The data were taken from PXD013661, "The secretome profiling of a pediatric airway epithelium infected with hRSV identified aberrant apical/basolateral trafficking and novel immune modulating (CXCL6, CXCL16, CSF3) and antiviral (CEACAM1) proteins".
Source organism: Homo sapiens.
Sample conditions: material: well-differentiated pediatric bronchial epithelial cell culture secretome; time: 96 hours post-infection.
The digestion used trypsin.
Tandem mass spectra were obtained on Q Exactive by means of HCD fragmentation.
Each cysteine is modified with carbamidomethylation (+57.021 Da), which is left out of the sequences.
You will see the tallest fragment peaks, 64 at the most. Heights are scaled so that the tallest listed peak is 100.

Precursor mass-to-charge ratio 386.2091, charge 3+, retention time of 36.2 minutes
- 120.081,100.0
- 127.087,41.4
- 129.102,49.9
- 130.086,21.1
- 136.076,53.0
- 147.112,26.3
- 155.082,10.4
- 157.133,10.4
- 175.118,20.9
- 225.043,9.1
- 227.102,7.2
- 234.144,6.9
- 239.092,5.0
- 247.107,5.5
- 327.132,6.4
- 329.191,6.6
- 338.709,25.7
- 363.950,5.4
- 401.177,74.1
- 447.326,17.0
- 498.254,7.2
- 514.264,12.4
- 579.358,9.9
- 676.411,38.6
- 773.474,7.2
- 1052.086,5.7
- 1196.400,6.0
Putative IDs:
1. GPGGDPPYKIR	0.99
Modifications: none
Matched intensity: 34%
Bonds covered: 4 of 10
Protein: Mucin-5B (MUC5B, Q9HC84)
Order not shown by the fragments: G1-P2, G3-P6, Y8-I10
Marked peaks: 175.118: y1, 579.358: y4, 676.411: y5, 338.709: y5^2+, 155.082: b2, 127.087: a2, 136.076: imm(Y)